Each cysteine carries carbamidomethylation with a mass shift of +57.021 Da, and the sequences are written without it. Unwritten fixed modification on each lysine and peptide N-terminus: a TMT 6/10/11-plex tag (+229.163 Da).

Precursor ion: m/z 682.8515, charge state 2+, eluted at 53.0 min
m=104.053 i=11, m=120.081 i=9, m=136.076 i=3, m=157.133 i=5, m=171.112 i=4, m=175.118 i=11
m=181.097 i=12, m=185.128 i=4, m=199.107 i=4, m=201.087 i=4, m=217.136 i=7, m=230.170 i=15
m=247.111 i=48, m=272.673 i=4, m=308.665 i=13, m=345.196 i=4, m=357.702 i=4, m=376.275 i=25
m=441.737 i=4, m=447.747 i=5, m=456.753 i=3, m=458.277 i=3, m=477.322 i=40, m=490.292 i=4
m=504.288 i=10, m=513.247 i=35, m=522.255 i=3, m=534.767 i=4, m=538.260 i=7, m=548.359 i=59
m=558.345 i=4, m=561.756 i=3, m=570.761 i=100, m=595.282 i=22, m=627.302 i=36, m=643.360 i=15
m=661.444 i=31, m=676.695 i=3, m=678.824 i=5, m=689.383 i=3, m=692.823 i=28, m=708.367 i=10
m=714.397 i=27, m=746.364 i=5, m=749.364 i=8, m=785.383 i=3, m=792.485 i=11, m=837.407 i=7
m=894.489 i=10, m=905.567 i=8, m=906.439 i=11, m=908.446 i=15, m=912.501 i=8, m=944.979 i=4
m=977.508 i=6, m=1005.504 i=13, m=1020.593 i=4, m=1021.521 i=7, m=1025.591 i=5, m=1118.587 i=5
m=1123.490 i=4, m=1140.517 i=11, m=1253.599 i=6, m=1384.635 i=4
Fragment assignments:
  104.053 imm. M
  230.170 tag ion
  247.111 y2
  558.345 b3
  689.383 b4
  906.439 b6
  977.508 a7
  1005.504 b7
  1118.587 b8
Hits:
1) NITMCGVLPM (low, 60%)

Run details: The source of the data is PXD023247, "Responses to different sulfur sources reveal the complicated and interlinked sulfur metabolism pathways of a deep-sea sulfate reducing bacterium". The origin of the sample is Oceanidesulfovibrio marinus. Sample conditions: run type: fraction series; strain: CS1; material: cells. Protein digestion was performed with trypsin. The instrument was Q Exactive Plus, and the fragmentation method was HCD.